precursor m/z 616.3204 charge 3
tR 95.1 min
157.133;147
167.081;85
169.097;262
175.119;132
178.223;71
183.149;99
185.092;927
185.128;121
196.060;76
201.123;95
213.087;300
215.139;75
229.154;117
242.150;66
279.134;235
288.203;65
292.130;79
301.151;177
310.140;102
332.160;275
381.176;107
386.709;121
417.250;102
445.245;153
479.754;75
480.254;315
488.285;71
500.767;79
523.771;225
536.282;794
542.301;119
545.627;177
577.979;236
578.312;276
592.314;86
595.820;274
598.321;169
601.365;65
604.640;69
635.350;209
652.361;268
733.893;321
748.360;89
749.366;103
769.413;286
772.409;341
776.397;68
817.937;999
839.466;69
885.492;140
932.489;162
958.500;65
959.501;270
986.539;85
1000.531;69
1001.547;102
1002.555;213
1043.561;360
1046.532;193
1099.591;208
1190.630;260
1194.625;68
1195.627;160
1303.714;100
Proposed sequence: DPPAYLFGTIHVPYTR
Reliability: 99%
Close rivals: -
Formula: C88H127N21O23
Mass error: -1.1 ppm
Bonds covered: 13 of 15
Organism: Homo sapiens
Precursor neutral mass: 1845.939 Da
Order not shown by the fragments: P13-T15
Fragment assignments:
817.94,y14++
185.09,a2
536.28,y4
1043.56,y9
772.41,y6
733.89,y12++
213.09,b2
769.41,y13++
578.31,y15+++ 13C
332.16,internal PAY
595.82,y10++
652.36,y11++
169.10,internal PA
1190.63,y10
577.98,y15+++
635.35,y5
545.63,y14+++
445.25,internal PAYL
885.49,y7
175.12,y1
386.71,y6++
542.30,internal PPAYL
381.18,b4
310.14,b3
1303.71,y11
592.31,internal PAYLF
986.54,y8
292.13,b3-H2O
215.14,internal TI

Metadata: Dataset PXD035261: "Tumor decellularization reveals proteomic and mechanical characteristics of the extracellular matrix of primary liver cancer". Taxon: Homo sapiens. For digestion, trypsin was used. Instrument = Orbitrap Fusion Lumos; fragmentation = HCD.